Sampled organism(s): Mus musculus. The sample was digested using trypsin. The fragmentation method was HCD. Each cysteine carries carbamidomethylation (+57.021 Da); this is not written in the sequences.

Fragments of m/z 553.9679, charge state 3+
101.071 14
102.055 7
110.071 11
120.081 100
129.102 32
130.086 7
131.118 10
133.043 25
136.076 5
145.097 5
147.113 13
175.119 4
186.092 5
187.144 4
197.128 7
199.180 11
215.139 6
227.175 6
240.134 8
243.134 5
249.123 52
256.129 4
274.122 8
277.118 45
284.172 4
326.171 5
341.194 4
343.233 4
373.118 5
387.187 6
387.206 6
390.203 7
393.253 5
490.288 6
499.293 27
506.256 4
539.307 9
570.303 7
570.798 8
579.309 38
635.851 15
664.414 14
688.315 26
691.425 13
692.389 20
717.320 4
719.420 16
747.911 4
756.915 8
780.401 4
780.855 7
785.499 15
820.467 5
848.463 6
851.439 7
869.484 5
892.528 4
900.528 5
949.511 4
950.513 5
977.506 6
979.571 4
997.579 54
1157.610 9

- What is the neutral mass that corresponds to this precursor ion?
  It is 1658.882 Da, since (m/z − 1.00728) × 3 gives that value.

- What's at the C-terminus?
  Residue: lysine (K).

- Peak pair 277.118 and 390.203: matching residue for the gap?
  The gap is 113.085, which matches leucine or isoleucine (L/I), residue mass 113.084.

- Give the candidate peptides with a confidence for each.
  FELLCPDGTRKPVK
Confidence: high

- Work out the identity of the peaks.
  {"y1": 147.11, "y3": 343.23, "y7": 785.50, "y7++": 393.25, "y8": 900.53, "y9": 997.58, "y9++": 499.29, "y10": 1157.61, "y10++": 579.31, "y11++": 635.85, "y12++": 692.39, "y13++": 756.92, "b2": 277.12, "b3": 390.20, "y1-H2O": 129.10, "y1-NH3": 130.09, "y9-H2O": 979.57, "y9-H2O++": 490.29, "y10-H2O++": 570.30, "y10-NH3++": 570.80, "y13-H2O++": 747.91, "a2": 249.12, "int PV": 197.13, "int LL-CO": 199.18, "int EL-CO": 215.14, "int LL": 227.18, "int EL": 243.13, "int LC": 274.12, "int CPD": 373.12, "int LLC": 387.21, "E immonium": 102.06, "F immonium": 120.08, "C(cam) immonium": 133.04}

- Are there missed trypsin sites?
  1, on the C-terminal side of R10.

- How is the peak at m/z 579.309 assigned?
  m/z 579.309 is assigned as y10++, that is, the last 10 residues (CPDGTRKPVK), charge 2+.